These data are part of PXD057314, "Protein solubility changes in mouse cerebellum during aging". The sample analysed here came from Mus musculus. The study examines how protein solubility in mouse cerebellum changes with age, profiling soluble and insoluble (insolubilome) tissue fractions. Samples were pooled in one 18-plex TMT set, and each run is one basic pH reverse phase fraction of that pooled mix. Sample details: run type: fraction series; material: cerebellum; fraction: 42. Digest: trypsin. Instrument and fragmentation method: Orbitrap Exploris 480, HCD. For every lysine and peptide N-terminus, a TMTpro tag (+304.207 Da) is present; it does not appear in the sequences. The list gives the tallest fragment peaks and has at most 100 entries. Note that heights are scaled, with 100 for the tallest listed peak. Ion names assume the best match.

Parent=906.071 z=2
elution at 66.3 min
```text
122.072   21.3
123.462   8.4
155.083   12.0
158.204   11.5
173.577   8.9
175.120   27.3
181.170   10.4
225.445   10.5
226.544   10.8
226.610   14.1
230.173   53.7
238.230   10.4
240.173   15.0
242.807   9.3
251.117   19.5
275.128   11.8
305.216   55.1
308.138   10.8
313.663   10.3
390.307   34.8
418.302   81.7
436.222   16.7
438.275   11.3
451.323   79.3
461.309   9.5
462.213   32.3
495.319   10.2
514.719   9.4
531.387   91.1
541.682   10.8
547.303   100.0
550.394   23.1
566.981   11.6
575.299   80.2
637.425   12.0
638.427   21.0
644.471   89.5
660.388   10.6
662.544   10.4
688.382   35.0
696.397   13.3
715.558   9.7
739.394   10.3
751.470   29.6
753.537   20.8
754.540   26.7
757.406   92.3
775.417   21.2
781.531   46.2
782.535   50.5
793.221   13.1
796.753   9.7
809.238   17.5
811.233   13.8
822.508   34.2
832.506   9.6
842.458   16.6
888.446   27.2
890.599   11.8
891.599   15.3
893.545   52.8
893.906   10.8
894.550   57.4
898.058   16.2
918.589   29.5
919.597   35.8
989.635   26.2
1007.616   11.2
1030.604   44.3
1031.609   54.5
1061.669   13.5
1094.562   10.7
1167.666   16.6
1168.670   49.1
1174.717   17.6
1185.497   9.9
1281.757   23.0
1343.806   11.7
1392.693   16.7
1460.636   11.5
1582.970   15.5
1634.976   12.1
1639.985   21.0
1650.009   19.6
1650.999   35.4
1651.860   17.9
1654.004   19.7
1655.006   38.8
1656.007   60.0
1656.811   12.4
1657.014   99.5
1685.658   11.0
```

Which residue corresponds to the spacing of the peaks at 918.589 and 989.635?
Subtraction gives 71.046, which matches the residue mass of alanine (A) (71.037).

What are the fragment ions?
451.323 is y1 +K, 550.394 is y2 +V, 637.425 is y3 +S, 751.470 is y4 +N, 822.508 is y5 +A, 893.545 is y6 +A, 1030.604 is y7 +H, 1167.666 is y8 +H, 418.302 is b1 +I, 531.387 is b2 +L, 644.471 is b3 +L, 781.531 is b4 +H, 918.589 is b5 +H, 989.635 is b6 +A, 495.319 is b6²⁺, 1174.717 is b8 +AN, 438.275 is y6-H2O²⁺, 390.307 is a1, 753.537 is a4, 890.599 is a5, 305.216 is tag ion, 894.550 is y6 M+1, 1031.609 is y7 M+1

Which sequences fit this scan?
- ILLHHAANSVK - 0.99

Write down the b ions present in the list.
b1, b2, b3, b4, b5, b6 and b8.

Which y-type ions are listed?
y1, y2, y3, y4, y5, y6, y7 and y8.